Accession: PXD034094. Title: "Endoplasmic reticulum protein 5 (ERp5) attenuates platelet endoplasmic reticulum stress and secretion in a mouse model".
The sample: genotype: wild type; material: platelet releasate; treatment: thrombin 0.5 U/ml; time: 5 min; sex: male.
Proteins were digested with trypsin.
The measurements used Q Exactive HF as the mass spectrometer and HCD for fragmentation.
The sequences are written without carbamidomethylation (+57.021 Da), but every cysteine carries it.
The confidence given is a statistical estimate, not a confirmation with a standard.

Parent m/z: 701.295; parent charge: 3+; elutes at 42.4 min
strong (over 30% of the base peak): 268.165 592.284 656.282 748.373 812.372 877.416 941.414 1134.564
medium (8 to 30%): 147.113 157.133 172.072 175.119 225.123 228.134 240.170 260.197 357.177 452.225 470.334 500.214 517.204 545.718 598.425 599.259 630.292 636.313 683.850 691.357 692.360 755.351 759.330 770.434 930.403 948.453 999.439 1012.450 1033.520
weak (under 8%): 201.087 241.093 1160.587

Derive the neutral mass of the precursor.
2100.863 Da. Working: subtract the proton mass 1.00728 from the m/z, then multiply by 3.

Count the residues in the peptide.
Residue count: 18.

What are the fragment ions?
175.12  y1
452.23  y3
599.26  y4
656.28  y5
755.35  y6
812.37  y7
941.41  y8
1012.45  y9
228.13  b2
357.18  b3
517.20  b4
630.29  b5
759.33  b6
930.40  b8
592.28  y5-CH4SO
691.36  y6-CH4SO
748.37  y7-CH4SO
877.42  y8-CH4SO
948.45  y9-CH4SO
172.07  int. GN
201.09  int. AE

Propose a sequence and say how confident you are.
LNECLEGNCAEGVGM(+15.99)NYR
Reliability: near certain, 99%

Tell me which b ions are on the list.
b2, b3, b4, b5, b6 and b8.

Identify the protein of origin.
Prothrombin (F2, P00735, Bos taurus), residues 101 to 118.